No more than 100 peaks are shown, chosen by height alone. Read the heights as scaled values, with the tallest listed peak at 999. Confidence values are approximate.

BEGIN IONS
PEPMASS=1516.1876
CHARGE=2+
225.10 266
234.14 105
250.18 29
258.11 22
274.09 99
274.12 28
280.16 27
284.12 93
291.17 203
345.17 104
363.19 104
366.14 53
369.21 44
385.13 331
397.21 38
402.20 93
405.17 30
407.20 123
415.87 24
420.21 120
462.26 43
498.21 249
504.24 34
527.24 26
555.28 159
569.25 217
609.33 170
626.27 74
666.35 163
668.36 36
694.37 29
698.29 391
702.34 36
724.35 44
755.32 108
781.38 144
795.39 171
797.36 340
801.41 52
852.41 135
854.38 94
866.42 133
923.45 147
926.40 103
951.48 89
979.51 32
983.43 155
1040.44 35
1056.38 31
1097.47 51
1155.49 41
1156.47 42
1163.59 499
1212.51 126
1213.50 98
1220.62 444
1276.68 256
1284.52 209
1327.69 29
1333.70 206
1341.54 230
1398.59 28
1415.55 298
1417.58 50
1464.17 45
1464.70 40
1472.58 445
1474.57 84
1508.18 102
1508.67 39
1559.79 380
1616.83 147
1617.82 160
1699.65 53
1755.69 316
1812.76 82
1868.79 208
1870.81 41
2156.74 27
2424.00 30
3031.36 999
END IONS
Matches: unknown

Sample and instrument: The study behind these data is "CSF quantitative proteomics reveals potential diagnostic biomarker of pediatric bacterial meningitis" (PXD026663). The origin of the sample is Homo sapiens. Label-free proteomics of cerebrospinal fluid from children with bacterial meningitis, viral meningitis and non-infected hospital controls. The aim is to find proteins that distinguish bacterial meningitis from the other groups as diagnostic biomarkers. Sample details: material: cerebrospinal fluid. Peptides were generated by digestion with trypsin. Tandem mass spectra were obtained on Q Exactive. Fragment m/z values are singly charged equivalents where a charge could be assigned, and as recorded otherwise.